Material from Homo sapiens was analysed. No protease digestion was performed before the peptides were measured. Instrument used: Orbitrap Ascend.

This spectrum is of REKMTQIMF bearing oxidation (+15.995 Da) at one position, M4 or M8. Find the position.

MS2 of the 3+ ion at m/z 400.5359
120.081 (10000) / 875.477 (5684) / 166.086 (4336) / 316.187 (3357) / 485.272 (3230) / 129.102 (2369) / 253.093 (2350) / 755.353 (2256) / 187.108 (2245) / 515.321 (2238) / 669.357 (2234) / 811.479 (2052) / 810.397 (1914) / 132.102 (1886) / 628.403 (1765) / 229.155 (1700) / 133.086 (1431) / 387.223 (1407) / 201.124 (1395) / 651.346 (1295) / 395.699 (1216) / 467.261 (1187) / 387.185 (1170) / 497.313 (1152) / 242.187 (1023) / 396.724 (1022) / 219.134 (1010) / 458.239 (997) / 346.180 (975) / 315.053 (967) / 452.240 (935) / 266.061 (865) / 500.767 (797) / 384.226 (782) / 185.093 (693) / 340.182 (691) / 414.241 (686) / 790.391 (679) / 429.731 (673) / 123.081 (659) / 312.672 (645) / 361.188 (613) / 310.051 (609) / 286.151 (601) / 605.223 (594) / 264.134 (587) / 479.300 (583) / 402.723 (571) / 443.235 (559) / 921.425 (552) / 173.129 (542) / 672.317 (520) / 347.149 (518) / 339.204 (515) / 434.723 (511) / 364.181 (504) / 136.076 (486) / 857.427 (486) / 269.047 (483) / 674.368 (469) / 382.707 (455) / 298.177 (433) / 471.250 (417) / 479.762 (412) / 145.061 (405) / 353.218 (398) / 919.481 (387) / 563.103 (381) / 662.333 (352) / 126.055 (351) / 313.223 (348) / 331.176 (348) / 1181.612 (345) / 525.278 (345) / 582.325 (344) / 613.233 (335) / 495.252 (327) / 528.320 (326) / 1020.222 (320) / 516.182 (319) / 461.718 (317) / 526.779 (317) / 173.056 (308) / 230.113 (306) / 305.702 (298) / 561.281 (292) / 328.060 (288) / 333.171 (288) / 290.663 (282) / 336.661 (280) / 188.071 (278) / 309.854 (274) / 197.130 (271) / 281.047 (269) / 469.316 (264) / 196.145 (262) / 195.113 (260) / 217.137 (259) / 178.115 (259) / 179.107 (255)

The fragment evidence, b6^2+ at 395.699, b7^2+ at 452.240 and b6 at 790.391, agrees with M4 but not with M8. Result: site M4, REKM(ox)TQIMF.

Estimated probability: 0.99
Identified fragments: 166.086 y1, 286.151 b2, 414.241 b3, 561.281 b4, 662.333 b5, 790.391 b6, 395.699 b6^2+, 452.240 b7^2+, 387.185 b6-NH3^2+, 443.235 b7-H2O^2+, 120.081 imm(F)